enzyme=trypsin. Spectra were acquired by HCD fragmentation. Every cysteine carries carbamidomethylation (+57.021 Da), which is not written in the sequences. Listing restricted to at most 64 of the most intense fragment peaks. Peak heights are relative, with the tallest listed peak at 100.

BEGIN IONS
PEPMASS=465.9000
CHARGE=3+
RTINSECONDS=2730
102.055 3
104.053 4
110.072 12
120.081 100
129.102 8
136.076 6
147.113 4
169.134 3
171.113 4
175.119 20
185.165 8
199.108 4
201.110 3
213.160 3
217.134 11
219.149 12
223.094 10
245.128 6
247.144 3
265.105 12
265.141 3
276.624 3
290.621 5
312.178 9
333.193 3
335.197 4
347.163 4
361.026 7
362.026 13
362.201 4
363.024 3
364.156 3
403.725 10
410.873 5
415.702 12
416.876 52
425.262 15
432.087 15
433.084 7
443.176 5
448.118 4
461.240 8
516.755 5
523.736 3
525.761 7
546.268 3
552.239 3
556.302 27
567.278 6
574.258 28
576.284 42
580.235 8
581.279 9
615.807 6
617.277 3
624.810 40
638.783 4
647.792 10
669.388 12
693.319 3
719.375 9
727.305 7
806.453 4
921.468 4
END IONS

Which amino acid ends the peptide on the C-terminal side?
Residue: arginine (R).

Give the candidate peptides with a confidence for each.
1) FPTEDHLMIHR (confidence 0.99)

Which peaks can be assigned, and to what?
175.119 [y1], 312.178 [y2], 425.262 [y3], 556.302 [y4], 669.388 [y5], 335.197 [y5++], 403.725 [y6++], 921.468 [y7], 461.240 [y7++], 525.761 [y8++], 576.284 [y9++], 624.810 [y10++], 416.876 [y10+++], 245.128 [b2], 727.305 [b6], 364.156 [b6++], 516.755 [y8-H2O++], 567.278 [y9-H2O++], 615.807 [y10-H2O++], 217.134 [a2], 171.113 [int PT-CO], 199.108 [int PT], 443.176 [int PTED], 580.235 [int PTEDH], 693.319 [int PTEDHL], 102.055 [immonium E], 104.053 [immonium M], 110.072 [immonium H], 120.081 [immonium F]